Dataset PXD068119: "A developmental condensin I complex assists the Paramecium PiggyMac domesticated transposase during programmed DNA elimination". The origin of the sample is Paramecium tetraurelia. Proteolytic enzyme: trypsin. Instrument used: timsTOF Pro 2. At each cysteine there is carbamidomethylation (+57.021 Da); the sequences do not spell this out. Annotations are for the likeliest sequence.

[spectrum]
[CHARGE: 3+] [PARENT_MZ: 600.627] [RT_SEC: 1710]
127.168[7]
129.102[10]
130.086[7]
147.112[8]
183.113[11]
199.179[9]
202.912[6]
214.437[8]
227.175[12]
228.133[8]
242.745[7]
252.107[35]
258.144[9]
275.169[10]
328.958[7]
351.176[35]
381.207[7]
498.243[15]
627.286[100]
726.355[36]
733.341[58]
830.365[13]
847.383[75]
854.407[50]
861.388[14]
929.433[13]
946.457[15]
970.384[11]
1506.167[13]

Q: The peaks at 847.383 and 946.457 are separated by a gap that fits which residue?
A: The gap amounts to 99.074; the matching residue is valine (V) at residue mass 99.068.

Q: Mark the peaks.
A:
147.112  y1 +K
275.169  y2 +Q
733.341  y7
847.383  y8 +N
946.457  y9 +V
252.107  b2 +NH
351.176  b3 +V
498.243  b4 +F
627.286  b5 +E
726.355  b6 +V
854.407  b7 +Q
129.102  y1-H2O
130.086  y1-NH3
258.144  y2-NH3
830.365  y8-NH3
929.433  y9-NH3
228.133  VQ internal

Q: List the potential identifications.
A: NHVFEVQVNGGNTEQK, 0.99